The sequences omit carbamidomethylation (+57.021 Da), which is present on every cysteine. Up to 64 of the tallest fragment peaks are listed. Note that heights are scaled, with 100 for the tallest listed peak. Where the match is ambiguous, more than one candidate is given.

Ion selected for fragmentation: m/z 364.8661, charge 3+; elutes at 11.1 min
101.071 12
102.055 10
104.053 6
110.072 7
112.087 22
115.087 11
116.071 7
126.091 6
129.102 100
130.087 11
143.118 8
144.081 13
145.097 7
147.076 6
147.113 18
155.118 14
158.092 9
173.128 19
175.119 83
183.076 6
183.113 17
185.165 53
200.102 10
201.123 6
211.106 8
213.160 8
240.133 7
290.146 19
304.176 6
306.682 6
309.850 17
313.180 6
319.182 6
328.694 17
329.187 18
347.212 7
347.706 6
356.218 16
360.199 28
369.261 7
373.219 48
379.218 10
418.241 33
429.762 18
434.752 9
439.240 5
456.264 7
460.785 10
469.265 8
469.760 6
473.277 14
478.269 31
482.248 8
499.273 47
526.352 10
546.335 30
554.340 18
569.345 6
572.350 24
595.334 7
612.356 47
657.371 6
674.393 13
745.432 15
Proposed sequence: M(ox)SLAQKKDR [99%]
Chemical formula: C44H81N15O15S
Monoisotopic mass: 1091.5757 Da
Precursor error: +0.7 ppm
Matched intensity: 34%
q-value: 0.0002
Residues the ladder does not order: none
Fragment assignments:
* 175.119 = y1
* 290.146 = y2
* 418.241 = y3
* 546.335 = y4
* 674.393 = y5
* 745.432 = y6
* 373.219 = y6^2+
* 429.762 = y7^2+
* 473.277 = y8^2+
* 158.092 = y1-17
* 657.371 = y5-17
* 328.694 = y5-18^2+
* 329.187 = y5-17^2+
* 101.071 = imm(Q)
* 104.053 = imm(M)
* 112.087 = imm(R-17)

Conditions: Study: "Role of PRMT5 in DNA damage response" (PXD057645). The biological material was derived from Homo sapiens. Proteins were digested with trypsin. Mass spectrometer Orbitrap Exploris 240, fragmentation HCD.